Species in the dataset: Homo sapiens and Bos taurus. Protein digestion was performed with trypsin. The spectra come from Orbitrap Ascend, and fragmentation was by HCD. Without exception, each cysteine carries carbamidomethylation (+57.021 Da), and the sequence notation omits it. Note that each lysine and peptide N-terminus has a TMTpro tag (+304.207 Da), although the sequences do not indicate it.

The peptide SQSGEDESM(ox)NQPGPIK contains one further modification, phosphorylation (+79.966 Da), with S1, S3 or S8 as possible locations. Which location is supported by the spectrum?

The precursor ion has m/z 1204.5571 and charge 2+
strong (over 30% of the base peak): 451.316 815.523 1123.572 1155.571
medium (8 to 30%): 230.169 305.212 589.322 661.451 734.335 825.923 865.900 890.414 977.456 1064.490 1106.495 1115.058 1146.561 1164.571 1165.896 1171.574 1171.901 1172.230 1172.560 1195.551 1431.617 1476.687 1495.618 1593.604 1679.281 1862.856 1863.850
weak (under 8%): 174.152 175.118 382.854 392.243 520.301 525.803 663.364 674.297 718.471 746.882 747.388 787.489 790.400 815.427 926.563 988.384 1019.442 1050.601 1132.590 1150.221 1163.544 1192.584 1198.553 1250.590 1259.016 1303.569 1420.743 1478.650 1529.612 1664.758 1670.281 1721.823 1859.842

Putting the modification on S3 matches b1 at 392.243 and b2 at 520.301; putting it on S1 does not. S3 accounts for b6 at 988.384, y10 at 1420.743 and y13 at 1721.823, which S8 cannot do. site: S3 | peptide: SQS(ph)GEDESM(ox)NQPGPIK.

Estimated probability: 99%
Fragment assignments: {"y1": 451.32, "y3": 661.45, "y4": 718.47, "y5": 815.52, "y10": 1420.74, "y13": 1721.82, "b1": 392.24, "b2": 520.30, "b6": 988.38, "b11": 1593.60, "y6-NH3": 926.56, "b3-H3PO4": 589.32, "b6-H3PO4": 890.41, "b7-H3PO4": 1019.44, "b11-H3PO4": 1495.62, "b15-H3PO4": 1859.84, "prec-H3PO4 2+": 1155.57, "prec-CH4SO 2+": 1172.56, "prec-H2O 2+": 1195.55, "cleaved tag": 305.21}